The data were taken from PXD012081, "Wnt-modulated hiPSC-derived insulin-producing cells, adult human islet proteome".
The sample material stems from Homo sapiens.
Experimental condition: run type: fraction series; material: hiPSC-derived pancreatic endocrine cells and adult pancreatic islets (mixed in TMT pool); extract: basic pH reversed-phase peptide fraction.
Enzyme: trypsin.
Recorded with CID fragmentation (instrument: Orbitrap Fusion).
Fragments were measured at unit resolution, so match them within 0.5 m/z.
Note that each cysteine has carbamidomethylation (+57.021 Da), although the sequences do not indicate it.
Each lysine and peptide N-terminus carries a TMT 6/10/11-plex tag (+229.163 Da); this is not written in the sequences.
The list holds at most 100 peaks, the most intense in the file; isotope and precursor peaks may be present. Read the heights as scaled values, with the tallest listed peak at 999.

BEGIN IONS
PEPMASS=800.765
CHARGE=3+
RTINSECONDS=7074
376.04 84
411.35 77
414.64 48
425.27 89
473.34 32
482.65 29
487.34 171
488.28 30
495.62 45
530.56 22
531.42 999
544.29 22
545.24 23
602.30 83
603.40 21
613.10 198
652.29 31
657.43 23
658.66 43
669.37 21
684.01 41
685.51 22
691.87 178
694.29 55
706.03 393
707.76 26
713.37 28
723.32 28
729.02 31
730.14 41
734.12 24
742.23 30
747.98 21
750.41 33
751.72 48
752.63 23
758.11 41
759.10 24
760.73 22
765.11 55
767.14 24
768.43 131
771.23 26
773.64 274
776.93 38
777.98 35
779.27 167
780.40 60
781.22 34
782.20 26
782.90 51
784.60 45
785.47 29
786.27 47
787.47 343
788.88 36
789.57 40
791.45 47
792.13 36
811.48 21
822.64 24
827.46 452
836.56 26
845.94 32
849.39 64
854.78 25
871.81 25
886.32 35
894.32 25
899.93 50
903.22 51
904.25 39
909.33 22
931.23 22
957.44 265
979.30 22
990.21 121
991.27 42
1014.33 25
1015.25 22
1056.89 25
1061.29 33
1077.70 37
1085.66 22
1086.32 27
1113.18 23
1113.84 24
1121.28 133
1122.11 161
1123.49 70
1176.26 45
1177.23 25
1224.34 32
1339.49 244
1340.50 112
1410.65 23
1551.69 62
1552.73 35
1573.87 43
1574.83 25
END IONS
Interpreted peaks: y4 487.34; y5 602.30; y7 827.46; y8 990.21; y10 1339.49; y12 1551.69; b2 750.41; b2 2+ 376.04; b3 849.39; b3 2+ 425.27; b5 2+ 531.42; b6 2+ 613.10; b7 1410.65; b7 2+ 706.03; b8 1573.87; b8 2+ 787.47; b11 2+ 957.44; y4 isotope 488.28; y5 isotope 603.40; y8 isotope 991.27; y10 isotope 1340.50; y12 isotope 1552.73; b8 isotope 1574.83
Best hit: YKVPDYWYPQDLQAR (0.99)
From protein: Glutathione S-transferase theta-1 (GSTT1, P30711); Position in protein: 78-92; Protein's organism: Homo sapiens; Precursor neutral mass: 2399.273 Da; Order not fixed by the main ion series: Y1-K2, P4-D5, P9-Q10, L12-R15